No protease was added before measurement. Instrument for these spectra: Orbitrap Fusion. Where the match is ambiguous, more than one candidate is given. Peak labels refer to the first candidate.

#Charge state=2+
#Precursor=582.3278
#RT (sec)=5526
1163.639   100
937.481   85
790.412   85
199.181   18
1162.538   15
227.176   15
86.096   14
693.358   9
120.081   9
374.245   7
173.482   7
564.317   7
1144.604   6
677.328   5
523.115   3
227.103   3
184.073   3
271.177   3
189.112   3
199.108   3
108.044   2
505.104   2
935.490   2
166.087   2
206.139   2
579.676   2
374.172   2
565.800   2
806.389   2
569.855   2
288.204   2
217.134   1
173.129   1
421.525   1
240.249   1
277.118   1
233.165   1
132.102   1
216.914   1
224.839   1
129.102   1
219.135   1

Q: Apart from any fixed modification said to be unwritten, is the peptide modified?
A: No, none.

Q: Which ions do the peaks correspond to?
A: y1 (132.102) | y2 (288.204) | y4 (564.317) | y5 (693.358) | y6 (790.412) | y7 (937.481) | b2 (227.176) | b3 (374.245) | y2-NH3 (271.177) | a2 (199.181) | internal PE-CO (199.108) | internal PE (227.103) | internal EF (277.118) | internal FPE (374.172) | immonium L/I (86.096) | immonium F (120.081)

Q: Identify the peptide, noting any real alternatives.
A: LIFPEFERL (confidence 99%)